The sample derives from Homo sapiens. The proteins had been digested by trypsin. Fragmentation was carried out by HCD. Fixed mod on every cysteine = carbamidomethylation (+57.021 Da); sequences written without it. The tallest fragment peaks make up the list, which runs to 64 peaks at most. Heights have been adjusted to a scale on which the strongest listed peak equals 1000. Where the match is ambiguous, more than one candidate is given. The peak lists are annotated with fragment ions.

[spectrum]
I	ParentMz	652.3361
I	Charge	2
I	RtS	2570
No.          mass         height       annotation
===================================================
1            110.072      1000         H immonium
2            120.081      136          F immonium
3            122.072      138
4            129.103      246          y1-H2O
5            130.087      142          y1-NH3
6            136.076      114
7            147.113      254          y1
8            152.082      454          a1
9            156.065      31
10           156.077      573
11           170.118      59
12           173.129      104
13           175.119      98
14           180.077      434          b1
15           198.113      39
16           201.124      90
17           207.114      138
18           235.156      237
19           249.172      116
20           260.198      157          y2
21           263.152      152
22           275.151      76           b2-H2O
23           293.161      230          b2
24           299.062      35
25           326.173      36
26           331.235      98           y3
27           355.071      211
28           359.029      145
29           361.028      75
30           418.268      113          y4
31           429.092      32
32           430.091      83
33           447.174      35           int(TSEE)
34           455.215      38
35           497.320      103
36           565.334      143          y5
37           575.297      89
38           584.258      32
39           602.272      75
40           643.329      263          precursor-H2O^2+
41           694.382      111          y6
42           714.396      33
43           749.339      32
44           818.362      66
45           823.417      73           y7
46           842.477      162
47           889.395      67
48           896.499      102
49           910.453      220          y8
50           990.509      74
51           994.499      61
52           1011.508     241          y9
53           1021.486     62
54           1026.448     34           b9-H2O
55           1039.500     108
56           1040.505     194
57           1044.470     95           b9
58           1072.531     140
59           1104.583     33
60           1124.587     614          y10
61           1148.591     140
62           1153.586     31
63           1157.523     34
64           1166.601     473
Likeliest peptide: (+42.01)-HITSEEFSALK
Match probability: 99%
Modifications: acetylation on the N-terminus; Molecular formula: C58H90N14O20; Calculated monoisotopic mass: 1302.6456 Da; Error: +9.2 ppm; Share of listed intensity explained: 53%; Bonds covered: 10 of 10; From protein: Phosphatidylinositol-3,5-bisphosphate 3-phosphatase MTMR14 (MTMR14, Q8NCE2); Location: 399-409; Taxon: Homo sapiens; Order taken from the database: none